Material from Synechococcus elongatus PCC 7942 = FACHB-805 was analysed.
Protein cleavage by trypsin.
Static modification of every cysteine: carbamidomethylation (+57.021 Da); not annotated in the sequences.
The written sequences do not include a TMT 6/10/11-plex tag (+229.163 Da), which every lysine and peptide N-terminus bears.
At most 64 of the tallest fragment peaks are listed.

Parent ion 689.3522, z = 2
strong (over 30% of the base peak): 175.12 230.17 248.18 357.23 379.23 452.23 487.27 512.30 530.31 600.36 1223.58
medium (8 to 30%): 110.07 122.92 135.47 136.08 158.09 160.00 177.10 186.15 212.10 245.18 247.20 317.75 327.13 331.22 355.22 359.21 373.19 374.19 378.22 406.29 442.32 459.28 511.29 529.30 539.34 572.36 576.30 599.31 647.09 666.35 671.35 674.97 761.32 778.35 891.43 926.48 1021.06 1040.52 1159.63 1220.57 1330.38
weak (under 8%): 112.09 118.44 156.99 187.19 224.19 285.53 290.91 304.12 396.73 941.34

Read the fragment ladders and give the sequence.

The precursor is at m/z 689.3522, its charge is 2+, and its neutral mass is 1376.690 Da.

y ladder from the C-terminus, baseline water + proton = 19.018:
y1 175.12: +156.10 = R
y3 452.23: +277.11 = tentatively N + Y, order unknown
y(n) 778.35: +326.12 = a gap consistent with Y + Y
y(n) 891.43: +113.08 = L/I
Mass difference, last y ion to MH+: 486.27 = tentatively A + W, or E + Q, after taking off the terminal +229.16, order unknown

Starting from a proton (1.007), the b series reads from the N-terminus:
b1 359.21: +358.20 = E with the terminal +229.16
b2 487.27: +128.06 = Q
b3 600.36: +113.09 = L/I
b(n) 926.48: +326.12 = a gap consistent with Y + Y
b(n) 1040.52: +114.04 = N
Last b -> MH+ - H2O (whole peptide): 319.17 = tentatively R + Y, order unknown

Joining the ladders at b 1040.52 and y 175.12: 163.06 = Y

Result: EQL[326.12]NYR, incomplete where a mass is shown. L stands for leucine or isoleucine, which have the same mass.

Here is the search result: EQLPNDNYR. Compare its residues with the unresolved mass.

Gap 326.12 -> PND (326.123)
Calculated mass 1376.689 Da; observed 1376.690 Da.

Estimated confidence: 0.99
Assignments:
230.17: whole tag
452.23: y3
487.27: b2
600.36: b3
175.12: y1
926.48: b6
359.21: b1
331.22: a1
778.35: y6
572.36: a3
327.13: internal PND
136.08: immonium Y
761.32: y6-NH3
891.43: y7
1040.52: b7
459.28: a2
158.09: y1-NH3
112.09: immonium R-NH3